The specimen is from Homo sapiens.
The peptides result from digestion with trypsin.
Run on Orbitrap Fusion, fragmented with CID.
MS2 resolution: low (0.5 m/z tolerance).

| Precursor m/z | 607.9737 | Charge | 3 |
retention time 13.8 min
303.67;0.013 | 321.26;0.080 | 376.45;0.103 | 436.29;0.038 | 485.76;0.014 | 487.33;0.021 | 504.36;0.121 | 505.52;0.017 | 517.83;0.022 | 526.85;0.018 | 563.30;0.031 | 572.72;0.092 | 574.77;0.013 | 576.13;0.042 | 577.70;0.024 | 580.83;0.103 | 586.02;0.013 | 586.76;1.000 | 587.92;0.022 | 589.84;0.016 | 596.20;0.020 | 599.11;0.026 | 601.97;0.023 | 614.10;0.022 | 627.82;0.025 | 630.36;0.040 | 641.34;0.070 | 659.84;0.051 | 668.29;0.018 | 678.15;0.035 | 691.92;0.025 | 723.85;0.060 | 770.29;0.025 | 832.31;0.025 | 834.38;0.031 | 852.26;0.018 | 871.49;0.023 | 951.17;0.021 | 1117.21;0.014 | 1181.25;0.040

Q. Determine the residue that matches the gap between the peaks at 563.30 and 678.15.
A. The peaks are 114.85 apart, matching aspartate (D) with residue mass 115.03.

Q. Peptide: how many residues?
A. 12 residues long.

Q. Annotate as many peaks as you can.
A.
504.36	y2
376.45	y1 or y8-H2O^3
572.72	y8^2
321.26	y3^2
641.34	y3
723.85	b11^2
659.84	b10^2
630.36	y9^2
436.29	y5^2
678.15	b4
834.38	b6-H2O
563.30	b3
770.29	y4
871.49	y5
517.83	b8-H2O^2
487.33	y2-NH3
852.26	b6
505.52	y2 M+1

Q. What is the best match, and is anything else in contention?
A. [TMT6plex]-AM[Oxidation]DDSSVTEHQK[TMT6plex]
Confidence: very strong
Competing matches: none in contention